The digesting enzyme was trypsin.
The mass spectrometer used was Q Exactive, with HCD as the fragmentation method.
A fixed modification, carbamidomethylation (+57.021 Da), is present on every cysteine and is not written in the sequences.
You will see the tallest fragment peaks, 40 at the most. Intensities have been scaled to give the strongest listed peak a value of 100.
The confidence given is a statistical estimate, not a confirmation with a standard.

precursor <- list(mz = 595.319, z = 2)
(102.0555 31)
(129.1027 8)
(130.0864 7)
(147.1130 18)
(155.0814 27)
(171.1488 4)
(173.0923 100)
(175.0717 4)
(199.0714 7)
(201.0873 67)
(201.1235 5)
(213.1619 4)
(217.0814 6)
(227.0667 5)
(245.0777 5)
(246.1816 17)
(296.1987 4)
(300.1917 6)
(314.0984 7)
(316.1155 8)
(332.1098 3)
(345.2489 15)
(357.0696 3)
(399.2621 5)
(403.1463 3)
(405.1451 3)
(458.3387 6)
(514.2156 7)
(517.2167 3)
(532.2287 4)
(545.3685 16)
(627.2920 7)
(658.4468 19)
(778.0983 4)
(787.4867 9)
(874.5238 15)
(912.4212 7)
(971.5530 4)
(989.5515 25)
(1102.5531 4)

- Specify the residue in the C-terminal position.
  K (lysine).

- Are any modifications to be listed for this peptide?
  No reportable modification.

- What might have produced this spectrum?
  AEDSELSIVVK - 0.99

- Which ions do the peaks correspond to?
  102.0555 (imm. E) | 129.1027 (y1-H2O) | 130.0864 (y1-NH3) | 147.1130 (y1) | 173.0923 (a2) | 199.0714 (int(SE-H2O)) | 201.0873 (b2) | 201.1235 (int(LS)) | 213.1619 (int(IV)) | 217.0814 (int(SE)) | 227.0667 (int(ED-H2O)) | 245.0777 (int(ED)) | 246.1816 (y2) | 300.1917 (int(SIV)) | 314.0984 (int(EDS-H2O)) | 316.1155 (b3) | 332.1098 (int(EDS)) | 345.2489 (y3) | 399.2621 (int(SIVV)) | 403.1463 (b4) | 458.3387 (y4) | 545.3685 (y5) | 658.4468 (y6) | 787.4867 (y7) | 874.5238 (y8) | 971.5530 (y9-H2O) | 989.5515 (y9)

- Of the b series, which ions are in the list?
  b2, b3 and b4.

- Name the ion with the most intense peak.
  The ion at m/z 173.0923 is a2, corresponding to the first 2 residues (AE), charge 1+, minus CO.

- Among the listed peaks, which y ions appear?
  y1, y2, y3, y4, y5, y6, y7, y8 and y9.